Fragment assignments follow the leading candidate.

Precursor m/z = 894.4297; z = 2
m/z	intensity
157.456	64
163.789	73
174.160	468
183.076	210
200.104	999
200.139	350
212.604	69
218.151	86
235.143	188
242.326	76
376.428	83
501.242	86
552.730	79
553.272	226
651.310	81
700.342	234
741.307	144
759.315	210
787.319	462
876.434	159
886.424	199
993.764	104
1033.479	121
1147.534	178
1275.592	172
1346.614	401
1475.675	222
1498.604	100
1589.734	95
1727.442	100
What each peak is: 553.272: y4+; 700.342: y5+; 886.424: y6+; 1033.479: y7+; 1147.534: y8+; 1275.592: y9+; 1346.614: y10+; 1475.675: y11+; 200.104: b2+; 183.076: b2-NH3+
Interpretation: AQIEAQNFWFTYNR
Reliability: 99%
Modifications: none | Calculated mass: 1786.8427 Da | Bonds covered: 9 of 13 | Taxon: Caenorhabditis elegans | Stretches of unproven order: A1-Q2, T11-R14

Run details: The sample originates from Caenorhabditis elegans. Sample conditions: material: whole worm lysate, RNA bait pulldown; time: gravid adult; medium: NGM plates with E. coli HB101. Digestion enzyme: trypsin. MS instrument: Q Exactive. Where isotope peaks gave a fragment's charge, it was converted to its singly charged m/z.